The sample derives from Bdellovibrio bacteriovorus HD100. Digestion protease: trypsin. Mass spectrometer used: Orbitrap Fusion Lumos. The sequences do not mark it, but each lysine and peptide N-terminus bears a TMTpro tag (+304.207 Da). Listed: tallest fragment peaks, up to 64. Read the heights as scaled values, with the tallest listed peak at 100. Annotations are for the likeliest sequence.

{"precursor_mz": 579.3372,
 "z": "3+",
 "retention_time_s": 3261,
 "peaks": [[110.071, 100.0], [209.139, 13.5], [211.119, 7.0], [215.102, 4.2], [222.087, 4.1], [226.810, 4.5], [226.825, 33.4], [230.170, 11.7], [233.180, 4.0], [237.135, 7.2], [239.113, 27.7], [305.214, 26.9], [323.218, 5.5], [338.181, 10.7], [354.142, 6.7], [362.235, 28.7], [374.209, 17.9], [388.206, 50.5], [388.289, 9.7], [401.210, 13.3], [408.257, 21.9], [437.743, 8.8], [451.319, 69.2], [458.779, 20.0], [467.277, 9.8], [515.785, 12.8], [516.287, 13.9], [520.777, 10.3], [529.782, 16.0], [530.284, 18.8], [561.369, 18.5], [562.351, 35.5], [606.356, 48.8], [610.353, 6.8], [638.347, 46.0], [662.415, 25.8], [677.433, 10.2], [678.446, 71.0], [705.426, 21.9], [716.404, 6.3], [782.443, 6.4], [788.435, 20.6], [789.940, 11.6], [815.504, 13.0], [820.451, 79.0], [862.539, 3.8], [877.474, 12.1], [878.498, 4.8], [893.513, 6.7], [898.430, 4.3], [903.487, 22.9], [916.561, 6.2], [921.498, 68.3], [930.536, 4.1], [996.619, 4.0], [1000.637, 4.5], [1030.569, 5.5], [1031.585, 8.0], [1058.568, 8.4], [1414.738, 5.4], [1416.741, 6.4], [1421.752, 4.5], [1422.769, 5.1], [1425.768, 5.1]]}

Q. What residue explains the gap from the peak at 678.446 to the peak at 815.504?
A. gap=137.058; residue=histidine (H); residue mass=137.059

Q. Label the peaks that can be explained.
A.
y1 +K 451.319
y3 +VQ 678.446
y4 +H 815.504
y4++ 408.257
y5++ +T 458.779
y6 +D 1031.585
b1 +G 362.235
b3 +PF 606.356
b4 +V 705.426
b5 +D 820.451
b6 +T 921.498
b7++ +H 529.782
y2-H2O 561.369
y2-NH3 562.351
b6-H2O 903.487
b7-H2O++ 520.777
a4 677.433
HV-CO internal 209.139
TH-CO internal 211.119
VD internal 215.102
HV internal 237.135
TH internal 239.113
THV internal 338.181
DTH internal 354.142
imm(H) 110.071
cleaved tag 305.214
b7++ isotope 530.284

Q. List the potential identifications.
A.
1) GPFVDTHVQK: 99%

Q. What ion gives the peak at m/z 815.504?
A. m/z 815.504 is labelled y4, which refers to the last 4 residues (HVQK), charge 1+.

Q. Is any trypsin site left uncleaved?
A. None.

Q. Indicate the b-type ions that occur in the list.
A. b1, b3, b4, b5, b6 and b7.

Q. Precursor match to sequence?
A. Calculation gives m/z 579.3377, hence an error of -0.9 ppm.